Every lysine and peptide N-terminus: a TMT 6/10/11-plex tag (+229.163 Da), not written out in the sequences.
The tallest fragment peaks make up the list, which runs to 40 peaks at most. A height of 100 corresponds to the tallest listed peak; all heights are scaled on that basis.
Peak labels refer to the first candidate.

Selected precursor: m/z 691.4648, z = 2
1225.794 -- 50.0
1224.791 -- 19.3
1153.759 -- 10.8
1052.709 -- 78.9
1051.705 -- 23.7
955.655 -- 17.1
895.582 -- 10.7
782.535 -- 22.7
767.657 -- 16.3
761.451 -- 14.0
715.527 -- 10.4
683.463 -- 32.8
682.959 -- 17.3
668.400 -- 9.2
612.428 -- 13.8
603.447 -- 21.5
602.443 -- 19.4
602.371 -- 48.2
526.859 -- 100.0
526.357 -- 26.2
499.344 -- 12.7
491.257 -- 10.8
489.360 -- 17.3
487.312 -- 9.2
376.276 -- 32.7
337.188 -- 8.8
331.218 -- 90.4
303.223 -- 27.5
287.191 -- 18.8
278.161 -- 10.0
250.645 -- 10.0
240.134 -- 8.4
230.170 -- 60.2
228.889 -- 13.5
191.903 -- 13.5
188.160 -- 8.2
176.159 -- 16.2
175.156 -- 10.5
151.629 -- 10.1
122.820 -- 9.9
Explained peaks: y_1 (376.276); y_2 (489.360); y_3 (602.443); y_4 (715.527); y_8 (1051.705); y_8²⁺ (526.357); b_1 (331.218); a_1 (303.223); internal PAA (240.134); internal PPAA (337.188); intact tag (230.170)
Possible peptides:
1. TPPAAILLK (confidence 0.99)
PTMs: only the fixed ones
Molecular formula: C60[13C]8H118N12[15N]2O15
Calculated mass: 1380.9110 Da
Error: +2.9 ppm
Backbone bonds with an ion: 5 of 8
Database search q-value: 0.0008
Protein match: Large ribosomal subunit protein uL11 (rplK, A0A0D6U4B9)
Protein's organism: Lacticaseibacillus rhamnosus
Precursor neutral mass: 1380.915 Da
Residues the ladder does not order: P2-A5

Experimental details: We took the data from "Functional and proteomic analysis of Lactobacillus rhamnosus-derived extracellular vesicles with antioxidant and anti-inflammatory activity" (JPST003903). organism=Lacticaseibacillus rhamnosus. Recorded for this sample: strain: BS-Pro-8 (KCTC 15876BP); material: bacterial vesicles (extracellular vesicles and cell-derived vesicles, pooled); method: TMT 6-plex, nano-LC C18, Orbitrap Exploris 480; tmt channels: extracellular vesicles and cell-derived vesicles. Protease: trypsin. Fragmented by HCD.